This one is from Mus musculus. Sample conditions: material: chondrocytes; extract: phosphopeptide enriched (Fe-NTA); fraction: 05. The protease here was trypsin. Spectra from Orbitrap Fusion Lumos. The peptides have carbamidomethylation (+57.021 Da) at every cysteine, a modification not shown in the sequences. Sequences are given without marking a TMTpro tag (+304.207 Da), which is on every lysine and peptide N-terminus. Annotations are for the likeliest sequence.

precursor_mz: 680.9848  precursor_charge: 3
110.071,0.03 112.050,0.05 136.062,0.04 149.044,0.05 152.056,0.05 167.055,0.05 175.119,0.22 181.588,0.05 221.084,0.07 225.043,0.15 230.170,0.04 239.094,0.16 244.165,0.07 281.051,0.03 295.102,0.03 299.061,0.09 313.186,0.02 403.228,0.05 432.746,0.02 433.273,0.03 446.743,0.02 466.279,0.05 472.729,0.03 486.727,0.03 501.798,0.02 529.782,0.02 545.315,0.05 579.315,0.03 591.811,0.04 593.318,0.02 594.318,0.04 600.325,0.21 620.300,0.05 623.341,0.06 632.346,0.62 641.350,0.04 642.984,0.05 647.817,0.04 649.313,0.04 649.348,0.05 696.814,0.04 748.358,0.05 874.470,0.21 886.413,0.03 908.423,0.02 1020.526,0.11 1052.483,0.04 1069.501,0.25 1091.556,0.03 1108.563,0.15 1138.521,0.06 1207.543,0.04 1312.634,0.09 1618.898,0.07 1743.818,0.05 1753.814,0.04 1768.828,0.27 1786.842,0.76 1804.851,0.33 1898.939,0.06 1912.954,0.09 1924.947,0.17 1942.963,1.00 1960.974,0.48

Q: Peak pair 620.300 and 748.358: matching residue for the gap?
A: The gap equals 128.058 and corresponds to glutamine (Q), which has a residue mass of 128.059.

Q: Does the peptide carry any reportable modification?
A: Modified: yes (phosphorylation on S5).

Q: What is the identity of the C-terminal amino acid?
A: Arginine, symbol R.

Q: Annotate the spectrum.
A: 110.071 H immonium | 175.119 y1 | 403.228 b4++ | 433.273 b1 | 486.727 b5++ | 529.782 b7-H3PO4++ | 620.300 y6 | 647.817 y12-H3PO4++ | 649.348 b3 | 748.358 y7 | 874.470 b5-H3PO4 | 1052.483 b6-NH3 | 1069.501 b6 | 1138.521 b7-H2O

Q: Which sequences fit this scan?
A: QTDRS(+79.97)PSHQATTGDR
Posterior probability: 0.98
Other contenders: nothing close